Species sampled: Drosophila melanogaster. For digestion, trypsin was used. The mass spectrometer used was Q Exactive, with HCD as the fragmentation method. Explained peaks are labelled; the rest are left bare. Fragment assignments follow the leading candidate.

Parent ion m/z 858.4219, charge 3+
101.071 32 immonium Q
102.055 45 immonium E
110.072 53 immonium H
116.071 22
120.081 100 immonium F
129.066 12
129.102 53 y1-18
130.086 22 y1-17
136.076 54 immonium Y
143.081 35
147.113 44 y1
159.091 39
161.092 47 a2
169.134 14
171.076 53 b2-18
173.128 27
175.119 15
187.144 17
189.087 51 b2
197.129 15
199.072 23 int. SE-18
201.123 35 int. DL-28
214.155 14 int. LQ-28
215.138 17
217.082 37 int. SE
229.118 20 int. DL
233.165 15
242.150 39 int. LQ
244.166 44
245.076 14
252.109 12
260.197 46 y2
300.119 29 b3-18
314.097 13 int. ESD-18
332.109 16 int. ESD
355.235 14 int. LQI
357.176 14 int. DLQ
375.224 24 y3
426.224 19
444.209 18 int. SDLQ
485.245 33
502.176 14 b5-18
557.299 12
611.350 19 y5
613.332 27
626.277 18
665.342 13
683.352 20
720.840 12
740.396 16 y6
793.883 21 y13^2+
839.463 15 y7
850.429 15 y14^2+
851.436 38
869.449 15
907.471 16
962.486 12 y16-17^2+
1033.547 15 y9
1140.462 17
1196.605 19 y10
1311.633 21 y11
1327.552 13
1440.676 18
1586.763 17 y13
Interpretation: TSESDLQILFQDYGHVEHVDLK [firm, 99%]
Modified residues: none
Elemental formula: C114H173N29O39
Protein match: Probable RNA-binding protein CG14230 (CG14230, Q9VWD4)
Taxon: Drosophila melanogaster